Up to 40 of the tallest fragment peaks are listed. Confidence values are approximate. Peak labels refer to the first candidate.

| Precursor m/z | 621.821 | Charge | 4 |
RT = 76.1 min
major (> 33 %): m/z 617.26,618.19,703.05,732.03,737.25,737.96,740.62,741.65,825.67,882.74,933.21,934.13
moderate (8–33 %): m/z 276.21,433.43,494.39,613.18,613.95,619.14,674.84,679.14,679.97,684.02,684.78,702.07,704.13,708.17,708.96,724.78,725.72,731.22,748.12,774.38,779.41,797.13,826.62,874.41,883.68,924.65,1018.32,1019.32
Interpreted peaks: 276.21 [b2] | 433.43 [y7++] | 617.26 [precursor-H2O++++] | 674.84 [y11-H2O++] | 679.14 [y18+++] | 679.97 [b13-H2O++] | 684.02 [y11++] | 708.17 [y19+++] | 737.25 [y20+++] | 740.62 [y12++] | 797.13 [y13++] | 825.67 [y14++] | 874.41 [b9-H2O] | 882.74 [y15++] | 933.21 [y16++] | 1018.32 [y18++]
Peptide candidates: {"FQSSGLTNGIIEEKDIHEELPK": "99%"}
Modifications: none
Formula: C109H174N28O38
Share of listed intensity explained: 48%
Bonds covered: 10 of 21
Organism: Homo sapiens
Neutral mass: 2483.255 Da
Peptide ends: one end was not made by the enzyme

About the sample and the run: Sample: Homo sapiens. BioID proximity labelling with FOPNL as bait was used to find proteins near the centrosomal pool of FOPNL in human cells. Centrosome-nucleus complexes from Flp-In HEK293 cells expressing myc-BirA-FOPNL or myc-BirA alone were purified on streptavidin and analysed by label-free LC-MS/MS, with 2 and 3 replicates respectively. Recorded for this sample: strain: HEK293 Flp-In T-REx; material: centrosome-nucleus complexes; extract: streptavidin pull-down (BioID). Enzyme used for proteolysis: trypsin. Mass spectrometer: Orbitrap Fusion. Fragmentation method: CID. Fragment masses are of low resolution, good to about 0.5 m/z.